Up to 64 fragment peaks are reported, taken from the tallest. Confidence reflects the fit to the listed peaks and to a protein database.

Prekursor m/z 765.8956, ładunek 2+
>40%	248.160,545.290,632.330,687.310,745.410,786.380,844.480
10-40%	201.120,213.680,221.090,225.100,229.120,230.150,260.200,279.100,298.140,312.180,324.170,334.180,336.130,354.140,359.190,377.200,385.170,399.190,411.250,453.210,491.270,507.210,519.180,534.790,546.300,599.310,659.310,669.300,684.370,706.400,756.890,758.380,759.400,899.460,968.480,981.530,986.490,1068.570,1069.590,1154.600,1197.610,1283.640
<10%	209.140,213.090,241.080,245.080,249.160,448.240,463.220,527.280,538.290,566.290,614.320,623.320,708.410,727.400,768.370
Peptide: YGIESHVLSPAETK
Chance of being right: 99%
PTMs: none
Error: +2.7 ppm
Bonds covered: 12 of 13
Source protein: Sarcosine dehydrogenase, mitochondrial (Sardh, Q64380)
Residues: 176-189
Peptide ends: one end was not made by the enzyme
Residues whose order the peaks leave open: T13-K14
Identified fragments:
248.160  y2
377.200  y3
448.240  y4
545.290  y5
632.330  y6
745.410  y7
844.480  y8
981.530  y9
491.270  y9(2+)
1068.570  y10
534.790  y10(2+)
1197.610  y11
599.310  y11(2+)
684.370  y13(2+)
221.090  b2
334.180  b3
463.220  b4
687.310  b6
786.380  b7
899.460  b8
986.490  b9
1154.600  b11
1283.640  b12
230.150  y2-H2O
359.190  y3-H2O
527.280  y5-H2O
614.320  y6-H2O
727.400  y7-H2O
669.300  b6-H2O
768.370  b7-H2O
968.480  b9-H2O
758.380  a7
756.890  parent-H2O(2+)
225.100  internal-SH
298.140  internal-PAE
336.130  internal-ESH-H2O
354.140  internal-ESH
385.170  internal-SPAE
399.190  internal-PAET
453.210  internal-ESHV

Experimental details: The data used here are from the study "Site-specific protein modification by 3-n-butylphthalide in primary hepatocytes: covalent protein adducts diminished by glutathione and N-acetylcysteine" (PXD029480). The sample was prepared from Rattus norvegicus. The study compares the hepatotoxicity of 3-n-butylphthalide and its major metabolites in primary human and rat hepatocytes, and maps covalent protein adducts formed by the reactive metabolite 3-OH-NBP. It also tests whether glutathione or N-acetylcysteine reduces these adducts. The single deposited run appears to be a control sample from rat hepatocytes. Protein digestion was performed with trypsin. Acquisition was done on Q Exactive HF-X.